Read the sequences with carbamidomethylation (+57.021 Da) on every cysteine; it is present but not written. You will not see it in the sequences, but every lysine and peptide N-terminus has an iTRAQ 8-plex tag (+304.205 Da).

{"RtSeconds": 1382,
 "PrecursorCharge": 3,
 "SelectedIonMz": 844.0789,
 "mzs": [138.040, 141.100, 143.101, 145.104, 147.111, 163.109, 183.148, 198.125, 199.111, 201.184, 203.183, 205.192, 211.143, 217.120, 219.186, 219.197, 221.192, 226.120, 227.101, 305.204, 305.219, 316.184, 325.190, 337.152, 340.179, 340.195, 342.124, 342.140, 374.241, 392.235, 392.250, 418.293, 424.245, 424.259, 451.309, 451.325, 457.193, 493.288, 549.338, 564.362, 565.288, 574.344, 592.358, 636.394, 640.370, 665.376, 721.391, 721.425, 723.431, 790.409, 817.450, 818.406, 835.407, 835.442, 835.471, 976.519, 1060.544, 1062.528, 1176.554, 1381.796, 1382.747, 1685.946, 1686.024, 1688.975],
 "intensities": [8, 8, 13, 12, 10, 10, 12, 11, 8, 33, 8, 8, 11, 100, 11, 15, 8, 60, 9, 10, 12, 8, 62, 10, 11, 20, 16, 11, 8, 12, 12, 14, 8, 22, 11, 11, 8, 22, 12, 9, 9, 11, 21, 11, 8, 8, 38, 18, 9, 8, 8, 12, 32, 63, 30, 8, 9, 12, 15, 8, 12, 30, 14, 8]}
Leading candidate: STVENPEDSGGSSPLEPQVVPT
Match confidence: 90%
Lower-ranked matches: -
PTMs: only the fixed ones
Monoisotopic mass: 2529.2389 Da
Explained intensity: 31%
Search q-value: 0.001
Measured neutral mass: 2529.215 Da
Labelled peaks: y2 at 217.120; y3 at 316.184; y6 at 640.370; b1 at 392.250; b2 at 493.288; b3 at 592.358; b4 at 721.391; b5 at 835.442; b8 at 1176.554; y2-H2O at 199.111; b3-H2O at 574.344; b5-H2O at 817.450; b5-NH3 at 818.406; a3 at 564.362

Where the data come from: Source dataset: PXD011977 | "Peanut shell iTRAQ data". Species sampled: Arachis hypogaea. The enzyme used for digestion was trypsin. Spectra were acquired on TripleTOF 5600.